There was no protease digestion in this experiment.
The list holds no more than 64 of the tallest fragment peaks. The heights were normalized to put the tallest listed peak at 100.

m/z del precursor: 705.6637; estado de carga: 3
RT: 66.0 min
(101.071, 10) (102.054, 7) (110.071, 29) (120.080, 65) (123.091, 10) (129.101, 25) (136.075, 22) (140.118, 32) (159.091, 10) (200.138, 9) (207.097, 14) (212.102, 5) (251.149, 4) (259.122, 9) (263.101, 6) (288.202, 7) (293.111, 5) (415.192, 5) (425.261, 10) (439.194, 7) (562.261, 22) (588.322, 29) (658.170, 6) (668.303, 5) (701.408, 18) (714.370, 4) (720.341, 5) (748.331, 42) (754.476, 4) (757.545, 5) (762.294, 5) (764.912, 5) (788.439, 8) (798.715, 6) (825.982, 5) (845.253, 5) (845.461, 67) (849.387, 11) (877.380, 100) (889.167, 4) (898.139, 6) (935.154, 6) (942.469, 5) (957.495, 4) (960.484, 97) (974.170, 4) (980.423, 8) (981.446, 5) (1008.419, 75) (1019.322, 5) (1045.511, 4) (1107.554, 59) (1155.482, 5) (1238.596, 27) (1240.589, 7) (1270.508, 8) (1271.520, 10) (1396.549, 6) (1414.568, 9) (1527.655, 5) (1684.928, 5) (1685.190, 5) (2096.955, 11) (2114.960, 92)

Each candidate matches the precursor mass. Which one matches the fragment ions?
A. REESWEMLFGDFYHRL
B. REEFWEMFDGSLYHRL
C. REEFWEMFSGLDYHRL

B.

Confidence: 99%
Peak assignments: imm. E 102.054 | imm. H 110.071 | imm. F 120.080 | imm. Y 136.075 | imm. W 159.091 | FD internal 263.101 | y2 288.202 | b3 415.192 | y3 425.261 | b6²⁺ 439.194 | b4 562.261 | y4 588.322 | y5 701.408 | a5 720.341 | b5 748.331 | y6 788.439 | y7 845.461 | a6 849.387 | b6 877.380 | y8-H2O 942.469 | y8 960.484 | a7 980.423 | b7 1008.419 | y9 1107.554 | b8 1155.482 | y10 1238.596 | b9 1270.508 | b9 iso1 1271.520 | b11-H2O 1396.549 | b11 1414.568 | b12 1527.655 | parent 2114.960